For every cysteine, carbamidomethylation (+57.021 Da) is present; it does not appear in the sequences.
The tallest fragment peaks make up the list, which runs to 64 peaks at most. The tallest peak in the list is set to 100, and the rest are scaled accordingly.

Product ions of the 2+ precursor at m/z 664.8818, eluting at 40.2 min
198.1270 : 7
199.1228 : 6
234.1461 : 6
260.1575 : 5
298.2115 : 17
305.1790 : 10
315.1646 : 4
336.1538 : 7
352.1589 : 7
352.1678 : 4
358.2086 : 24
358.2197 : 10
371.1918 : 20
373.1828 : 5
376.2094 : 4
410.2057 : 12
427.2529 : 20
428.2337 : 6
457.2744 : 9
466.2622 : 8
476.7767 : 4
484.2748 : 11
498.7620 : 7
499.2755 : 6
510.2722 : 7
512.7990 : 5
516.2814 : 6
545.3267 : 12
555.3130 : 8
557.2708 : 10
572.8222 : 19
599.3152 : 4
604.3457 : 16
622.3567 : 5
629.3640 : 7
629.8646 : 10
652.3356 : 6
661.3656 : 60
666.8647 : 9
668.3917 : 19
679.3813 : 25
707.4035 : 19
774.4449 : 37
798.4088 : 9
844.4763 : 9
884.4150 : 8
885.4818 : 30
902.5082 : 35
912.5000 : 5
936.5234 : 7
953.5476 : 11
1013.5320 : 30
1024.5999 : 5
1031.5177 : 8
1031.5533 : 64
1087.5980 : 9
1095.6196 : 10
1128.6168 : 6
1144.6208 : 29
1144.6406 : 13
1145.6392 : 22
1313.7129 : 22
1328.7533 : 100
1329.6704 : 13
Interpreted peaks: -
Peptide matches: no reliable match

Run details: This sample is of Caulobacter vibrioides NA1000 origin. Conditions of this sample: strain: NA1000; material: whole cells. The proteins underwent trypsin digestion. The data come from timsTOF Pro.